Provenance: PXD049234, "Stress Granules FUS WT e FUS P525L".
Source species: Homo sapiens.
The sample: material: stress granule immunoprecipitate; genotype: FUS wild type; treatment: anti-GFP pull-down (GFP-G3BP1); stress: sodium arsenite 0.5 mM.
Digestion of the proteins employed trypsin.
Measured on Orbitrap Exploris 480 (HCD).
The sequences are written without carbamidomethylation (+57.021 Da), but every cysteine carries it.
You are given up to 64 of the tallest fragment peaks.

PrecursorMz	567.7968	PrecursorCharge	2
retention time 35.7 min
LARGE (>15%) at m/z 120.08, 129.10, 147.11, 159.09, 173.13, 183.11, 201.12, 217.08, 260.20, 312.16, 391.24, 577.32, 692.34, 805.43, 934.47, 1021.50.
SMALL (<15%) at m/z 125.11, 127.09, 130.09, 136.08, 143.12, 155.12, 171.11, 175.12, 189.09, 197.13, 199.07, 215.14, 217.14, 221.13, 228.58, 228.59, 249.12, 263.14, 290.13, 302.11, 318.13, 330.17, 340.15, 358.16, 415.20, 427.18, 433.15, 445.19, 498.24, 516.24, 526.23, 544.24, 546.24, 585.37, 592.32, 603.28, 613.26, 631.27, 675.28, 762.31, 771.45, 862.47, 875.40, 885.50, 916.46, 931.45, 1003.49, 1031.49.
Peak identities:
* 147.11 = y1 +K
* 260.20 = y2 +L
* 391.24 = y3 +M
* 577.32 = y4 +W
* 692.34 = y5 +D
* 805.43 = y6 +L
* 934.47 = y7 +E
* 1021.50 = y8 +S
* 201.12 = b2 +LS
* 330.17 = b3 +E
* 875.40 = b7
* 129.10 = y1-H2O
* 130.09 = y1-NH3
* 916.46 = y7-H2O
* 1003.49 = y8-H2O
* 183.11 = b2-H2O
* 312.16 = b3-H2O
* 173.13 = a2
* 189.09 = int(SE-CO)
* 199.07 = int(SE-H2O)
* 217.08 = int(SE)
* 290.13 = int(WM-CO)
* 302.11 = int(DW)
* 318.13 = int(WM)
* 340.15 = int(ELD-H2O)
* 358.16 = int(ELD)
* 415.20 = int(LDW)
* 433.15 = int(DWM)
* 445.19 = int(SELD)
* 544.24 = int(ELDW)
* 546.24 = int(LDWM)
* 159.09 = imm(W)
Likeliest peptide: LSELDWMLK (secure)
Formula: C52H83N11O15S
Theoretical neutral mass: 1133.5791 Da
Precursor error: -0.0 ppm
Matched intensity: 76%
Cleavages seen: 8 of 8
Protein: Centrosomal protein of 95 kDa (CEP95, Q96GE4)
Protein positions: 379-387
Species: Homo sapiens
Observed mass: 1133.579 Da